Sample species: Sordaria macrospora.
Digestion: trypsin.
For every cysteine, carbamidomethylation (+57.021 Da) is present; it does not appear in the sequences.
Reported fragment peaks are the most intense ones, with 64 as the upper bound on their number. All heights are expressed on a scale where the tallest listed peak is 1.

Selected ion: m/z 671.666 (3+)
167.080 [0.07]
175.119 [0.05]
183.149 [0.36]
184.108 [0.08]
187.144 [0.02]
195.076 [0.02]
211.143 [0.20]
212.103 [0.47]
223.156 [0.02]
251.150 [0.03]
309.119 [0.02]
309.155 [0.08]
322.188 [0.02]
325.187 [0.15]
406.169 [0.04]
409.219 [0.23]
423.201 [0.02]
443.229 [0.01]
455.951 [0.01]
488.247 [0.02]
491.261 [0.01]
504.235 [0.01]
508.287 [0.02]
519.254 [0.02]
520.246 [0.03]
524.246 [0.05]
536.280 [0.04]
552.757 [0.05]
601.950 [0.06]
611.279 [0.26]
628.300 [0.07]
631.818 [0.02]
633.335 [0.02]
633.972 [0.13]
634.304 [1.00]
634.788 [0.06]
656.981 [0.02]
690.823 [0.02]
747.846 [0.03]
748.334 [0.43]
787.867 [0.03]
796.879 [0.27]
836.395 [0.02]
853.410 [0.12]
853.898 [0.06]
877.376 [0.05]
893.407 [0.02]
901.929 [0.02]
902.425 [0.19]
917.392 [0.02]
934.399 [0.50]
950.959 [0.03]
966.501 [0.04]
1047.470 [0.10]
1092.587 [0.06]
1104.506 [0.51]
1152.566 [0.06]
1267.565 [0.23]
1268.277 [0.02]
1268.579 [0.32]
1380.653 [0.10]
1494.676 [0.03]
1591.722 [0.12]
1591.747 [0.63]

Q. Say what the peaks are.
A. y1 175.119, a2 183.149, internal PN-CO 184.108, b2 211.143, internal PN 212.103, internal PPN 309.155, y2 322.188, internal PNL 325.187, y3 409.219, internal PNPN 423.201, internal PNLY 488.247, y4 524.246, internal PNPNL 536.280, y10 2+ 552.757, y5 611.279, b6 633.335, y17 3+ 633.972, y12 2+ 690.823, y13 2+ 747.846, y6 748.334, y14-NH3 2+ 787.867, y15 2+ 853.410, y7 877.376, y16-NH3 2+ 893.407, y16 2+ 901.929, y8 934.399, b9 966.501, y9 1047.470, y10 1104.506, y11 1267.565, y11 M+1 1268.579, y12 1380.653, y13 1494.676, y14 1591.747

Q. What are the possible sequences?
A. LPPNPNLYGLGEHSDSFR - 0.99